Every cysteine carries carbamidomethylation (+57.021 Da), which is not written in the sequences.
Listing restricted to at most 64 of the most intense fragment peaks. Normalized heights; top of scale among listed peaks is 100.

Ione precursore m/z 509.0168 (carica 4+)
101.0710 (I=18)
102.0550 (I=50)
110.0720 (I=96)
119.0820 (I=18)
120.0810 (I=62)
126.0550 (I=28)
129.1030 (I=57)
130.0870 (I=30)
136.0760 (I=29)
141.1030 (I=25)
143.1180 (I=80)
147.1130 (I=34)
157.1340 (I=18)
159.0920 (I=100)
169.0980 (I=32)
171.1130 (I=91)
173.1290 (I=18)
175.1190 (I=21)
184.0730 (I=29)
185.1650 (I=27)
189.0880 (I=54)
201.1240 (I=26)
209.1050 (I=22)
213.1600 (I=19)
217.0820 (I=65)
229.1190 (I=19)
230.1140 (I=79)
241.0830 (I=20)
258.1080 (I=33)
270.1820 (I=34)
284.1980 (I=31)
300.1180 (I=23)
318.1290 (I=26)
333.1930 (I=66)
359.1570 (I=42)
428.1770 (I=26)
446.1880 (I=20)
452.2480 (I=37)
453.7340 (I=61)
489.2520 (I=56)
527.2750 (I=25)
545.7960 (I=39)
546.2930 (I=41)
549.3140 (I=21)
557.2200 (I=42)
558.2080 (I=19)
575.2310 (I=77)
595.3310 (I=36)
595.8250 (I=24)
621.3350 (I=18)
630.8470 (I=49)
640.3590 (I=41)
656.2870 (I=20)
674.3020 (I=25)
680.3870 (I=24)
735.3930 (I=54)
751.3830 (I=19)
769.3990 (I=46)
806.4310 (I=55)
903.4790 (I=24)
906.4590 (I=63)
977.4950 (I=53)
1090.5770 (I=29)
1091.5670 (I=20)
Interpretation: SETQEVVAVLAHELGHWK
Assignment confidence: confident, 99%
Other candidates: n/a
Modified residues: none
Elemental formula: C91H141N25O28
Matched intensity: 78%
Cleavages seen: 15 of 17
Organism: Neurospora crassa
Measured neutral mass: 2032.038 Da
Order taken from the database: S1-E2, G15-H16
Labelled peaks:
159.0920	W immonium
110.0720	H immonium
171.1130	VA internal
143.1180	VA-CO internal
230.1140	TQ internal
575.2310	b5
333.1930	y2
217.0820	b2
906.4590	y7
453.7340	y7 2+
129.1030	y1-H2O
489.2520	y8 2+
189.0880	a2
977.4950	y8
102.0550	E immonium
630.8470	y11 2+
769.3990	y6
557.2200	b5-H2O
359.1570	ETQ internal
546.2930	y9 2+ M+1
640.3590	y5
545.7960	y9 2+
595.3310	y10 2+
270.1820	VVA internal
147.1130	y1
258.1080	QE internal
284.1980	AVL internal
130.0870	y1-NH3
1090.5770	y9
185.1650	VL-CO internal
201.1240	EV-CO internal
428.1770	b4-H2O
318.1290	b3
527.2750	y4
674.3020	b6
680.3870	y12 2+
300.1180	b3-H2O
209.1050	AH internal
446.1880	b4
656.2870	b6-H2O
229.1190	EV internal
751.3830	y6-H2O
213.1600	VL internal
558.2080	b5-NH3
101.0710	Q immonium

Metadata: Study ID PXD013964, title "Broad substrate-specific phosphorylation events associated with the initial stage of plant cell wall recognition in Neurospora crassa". Sample organism: Neurospora crassa. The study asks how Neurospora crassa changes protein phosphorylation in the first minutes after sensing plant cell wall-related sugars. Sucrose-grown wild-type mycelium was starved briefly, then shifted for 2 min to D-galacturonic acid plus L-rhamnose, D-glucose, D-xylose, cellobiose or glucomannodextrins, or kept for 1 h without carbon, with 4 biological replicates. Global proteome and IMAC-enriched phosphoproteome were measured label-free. The sample: strain: FGSC 2489; genotype: wild type; medium: Vogel's salts, pre-grown on 2% sucrose; treatment: D-galacturonic acid + L-rhamnose; dose: 1 mM each; time: 2 minute. Protein cleavage by trypsin. These spectra were measured on Q Exactive.